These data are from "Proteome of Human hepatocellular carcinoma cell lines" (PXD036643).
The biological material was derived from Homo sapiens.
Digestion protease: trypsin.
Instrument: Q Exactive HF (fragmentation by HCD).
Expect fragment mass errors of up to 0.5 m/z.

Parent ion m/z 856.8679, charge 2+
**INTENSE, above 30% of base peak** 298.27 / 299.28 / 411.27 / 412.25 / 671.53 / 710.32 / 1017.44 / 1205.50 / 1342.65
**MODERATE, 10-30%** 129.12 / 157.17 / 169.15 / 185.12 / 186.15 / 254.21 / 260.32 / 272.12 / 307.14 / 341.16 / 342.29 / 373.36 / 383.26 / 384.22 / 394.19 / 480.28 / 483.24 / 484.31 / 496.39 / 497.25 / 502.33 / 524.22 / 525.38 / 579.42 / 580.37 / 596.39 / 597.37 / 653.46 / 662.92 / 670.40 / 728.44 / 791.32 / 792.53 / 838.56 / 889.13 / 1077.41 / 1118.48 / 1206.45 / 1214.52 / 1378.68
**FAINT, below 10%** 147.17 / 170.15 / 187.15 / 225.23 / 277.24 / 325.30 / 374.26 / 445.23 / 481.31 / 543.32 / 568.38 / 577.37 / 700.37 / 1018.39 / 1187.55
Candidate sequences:
1. AISVHSTPEGC(+57.02)SSAC(+57.02)K plus a sodium ion in place of a proton (+21.982 Da), site not determined (high, 90%)
From protein: Insulin-like growth factor 2 mRNA-binding protein 1 (IGF2BP1, Q9NZI8)
Residues: 243-258
Taxon: Homo sapiens
Precursor neutral mass: 1711.721 Da
Ions assigned: y1-H2O = 129.12, y1 = 147.17, a2 = 157.17, b2 = 185.12, b3-H2O = 254.21, b3 = 272.12, y2 = 307.14, a5 = 480.28, b6-H2O = 577.37, y12²⁺ = 671.53, y9 = 1017.44, y9 M+1 = 1018.39, y10 = 1118.48, y11 = 1205.50, y11 M+1 = 1206.45, y12 = 1342.65